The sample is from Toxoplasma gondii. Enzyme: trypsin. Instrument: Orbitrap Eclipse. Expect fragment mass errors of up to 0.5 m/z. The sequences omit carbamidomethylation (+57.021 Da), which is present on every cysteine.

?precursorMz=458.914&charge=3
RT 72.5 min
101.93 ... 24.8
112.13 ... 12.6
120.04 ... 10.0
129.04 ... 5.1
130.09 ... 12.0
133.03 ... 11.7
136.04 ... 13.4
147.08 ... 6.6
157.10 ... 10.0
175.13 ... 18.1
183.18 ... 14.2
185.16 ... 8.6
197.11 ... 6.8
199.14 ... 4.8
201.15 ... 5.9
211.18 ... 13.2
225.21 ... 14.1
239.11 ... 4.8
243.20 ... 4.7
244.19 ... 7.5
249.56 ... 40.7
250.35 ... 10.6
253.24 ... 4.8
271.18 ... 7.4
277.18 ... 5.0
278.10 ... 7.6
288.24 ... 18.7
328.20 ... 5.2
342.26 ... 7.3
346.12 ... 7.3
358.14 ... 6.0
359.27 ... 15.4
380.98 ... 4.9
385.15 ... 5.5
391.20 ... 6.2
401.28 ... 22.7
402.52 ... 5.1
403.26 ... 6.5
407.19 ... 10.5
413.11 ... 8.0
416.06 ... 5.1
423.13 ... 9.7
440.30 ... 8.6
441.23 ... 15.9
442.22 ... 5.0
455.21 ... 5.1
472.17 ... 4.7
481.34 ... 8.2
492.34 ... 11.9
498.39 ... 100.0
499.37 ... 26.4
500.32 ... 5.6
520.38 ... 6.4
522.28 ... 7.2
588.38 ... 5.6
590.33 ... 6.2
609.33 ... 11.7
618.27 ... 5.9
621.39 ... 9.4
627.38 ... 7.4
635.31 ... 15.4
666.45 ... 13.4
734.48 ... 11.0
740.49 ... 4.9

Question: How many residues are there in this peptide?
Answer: Number of residues: 11.

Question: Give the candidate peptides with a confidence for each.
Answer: LYNEDLEPLLR - 99%

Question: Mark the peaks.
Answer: immonium Y at 136.04, y1-H2O+ at 157.10, y1+ at 175.13, y3++ at 201.15, y4++ at 249.56, y2-NH3+ at 271.18, b2+ at 277.18, y2+ at 288.24, b3+ at 391.20, y3+ at 401.28, y4-NH3+ at 481.34, y4+ at 498.39, y4+ iso1 at 499.37, b4+ at 520.38, b5-NH3+ at 618.27, y5+ at 627.38, b5+ at 635.31, y6+ at 740.49